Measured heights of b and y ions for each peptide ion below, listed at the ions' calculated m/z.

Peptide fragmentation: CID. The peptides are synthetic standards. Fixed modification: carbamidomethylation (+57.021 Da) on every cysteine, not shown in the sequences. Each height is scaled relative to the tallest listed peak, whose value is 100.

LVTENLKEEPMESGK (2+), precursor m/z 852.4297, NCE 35
  291.166 13 = y_3
  314.207 3 = b_3
  420.209 5 = y_4
  443.250 1 = b_4
  453.697 2 = y_8^2+
  517.745 2 = y_9^2+
  528.782 2 = b_9^2+
  551.249 4 = y_5
  557.293 6 = b_5
  574.287 2 = y_10^2+
  631.308 17 = y_11^2+
  642.829 3 = b_11^2+
  648.302 85 = y_6
  670.377 16 = b_6
  695.830 10 = y_12^2+
  707.350 2 = b_12^2+
  746.353 100 = y_13^2+
  777.345 28 = y_7
  779.377 3 = b_14^2+
  795.888 12 = y_14^2+
  798.472 6 = b_7
  906.387 59 = y_8
  927.515 20 = b_8
  1034.482 61 = y_9
  1056.557 51 = b_9
  1147.566 35 = y_10
  1153.610 1 = b_10
  1261.609 27 = y_11
  1284.650 8 = b_11
  1390.652 7 = y_12
  1413.693 22 = b_12
  1491.700 14 = y_13
  1500.725 5 = b_13
  1557.746 3 = b_14

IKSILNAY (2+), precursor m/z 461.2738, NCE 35
  182.081 65 = y_1
  242.186 25 = b_2
  253.118 37 = y_2
  329.218 4 = b_3
  367.161 38 = y_3
  370.737 12 = b_7^2+
  404.732 2 = y_7^2+
  442.302 29 = b_4
  480.245 30 = y_4
  555.386 61 = b_5
  593.329 3 = y_5
  669.429 34 = b_6
  680.361 37 = y_6
  740.466 100 = b_7
  808.456 11 = y_7

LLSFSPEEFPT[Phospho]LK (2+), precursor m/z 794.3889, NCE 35
  227.175 6 = b_2
  260.197 9 = y_2
  314.207 12 = b_3
  407.691 6 = y_6^2+
  441.211 15 = y_3
  461.276 3 = b_4
  520.739 16 = y_8^2+
  538.264 30 = y_4
  548.308 15 = b_5
  564.255 21 = y_9^2+
  637.789 19 = y_10^2+
  645.361 16 = b_6
  681.305 78 = y_11^2+
  685.332 53 = y_5
  774.403 23 = b_7
  814.375 7 = y_6
  903.446 16 = b_8
  943.417 5 = y_7
  1040.470 100 = y_8
  1050.514 18 = b_9
  1127.502 37 = y_9
  1147.567 6 = b_10
  1274.570 18 = y_10
  1328.581 3 = b_11
  1361.602 45 = y_11
  1441.665 7 = b_12

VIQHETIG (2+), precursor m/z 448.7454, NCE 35
  189.123 15 = y_2
  213.160 13 = b_2
  341.218 6 = b_3
  354.687 28 = b_6^2+
  399.211 1 = y_7^2+
  411.229 93 = b_7^2+
  419.214 1 = y_4
  478.277 3 = b_4
  556.273 3 = y_5
  607.320 6 = b_5
  684.331 28 = y_6
  708.367 100 = b_6
  797.415 1 = y_7
  821.452 4 = b_7